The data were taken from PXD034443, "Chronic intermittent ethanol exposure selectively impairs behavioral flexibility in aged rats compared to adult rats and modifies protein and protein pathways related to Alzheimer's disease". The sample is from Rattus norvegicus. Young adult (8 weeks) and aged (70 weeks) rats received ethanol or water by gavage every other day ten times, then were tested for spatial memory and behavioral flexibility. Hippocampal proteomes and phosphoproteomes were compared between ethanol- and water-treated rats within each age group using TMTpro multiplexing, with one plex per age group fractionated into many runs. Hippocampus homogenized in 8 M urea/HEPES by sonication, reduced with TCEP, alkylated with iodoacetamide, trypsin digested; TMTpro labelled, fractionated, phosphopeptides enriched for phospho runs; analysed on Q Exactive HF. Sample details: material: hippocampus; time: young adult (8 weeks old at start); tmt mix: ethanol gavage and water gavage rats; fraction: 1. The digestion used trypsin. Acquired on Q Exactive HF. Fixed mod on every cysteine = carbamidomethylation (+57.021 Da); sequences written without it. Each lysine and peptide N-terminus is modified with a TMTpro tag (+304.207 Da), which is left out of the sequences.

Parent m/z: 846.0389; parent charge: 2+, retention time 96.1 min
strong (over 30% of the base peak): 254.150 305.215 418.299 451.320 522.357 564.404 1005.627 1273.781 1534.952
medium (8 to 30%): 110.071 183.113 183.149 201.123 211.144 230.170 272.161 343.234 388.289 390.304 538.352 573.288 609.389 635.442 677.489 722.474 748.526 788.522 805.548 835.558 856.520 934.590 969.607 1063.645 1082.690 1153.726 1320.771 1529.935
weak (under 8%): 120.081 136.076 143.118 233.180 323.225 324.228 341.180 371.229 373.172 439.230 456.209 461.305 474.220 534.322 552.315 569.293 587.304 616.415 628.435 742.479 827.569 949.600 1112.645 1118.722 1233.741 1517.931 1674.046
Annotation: 254.150 is internal-LAS-H2O; 272.161 is internal-LAS; 305.215 is cleaved tag; 390.304 is a1; 418.299 is b1; 439.230 is internal-PLNN; 451.320 is y1; 538.352 is y2; 552.315 is internal-PLNNL; 609.389 is y3; 628.435 is b3; 722.474 is y4; 742.479 is b4; 835.558 is y5; 856.520 is b5; 949.600 is y6; 969.607 is b6; 1063.645 is y7; 1082.690 is b7; 1153.726 is b8; 1273.781 is y9
Suggested sequence: LPLNNLLASK
Conf.: very strong
Not ruled out: none found
PTMs: only the fixed ones
Formula: C65[13C]14H137N15[15N]4O20
Error: -0.3 ppm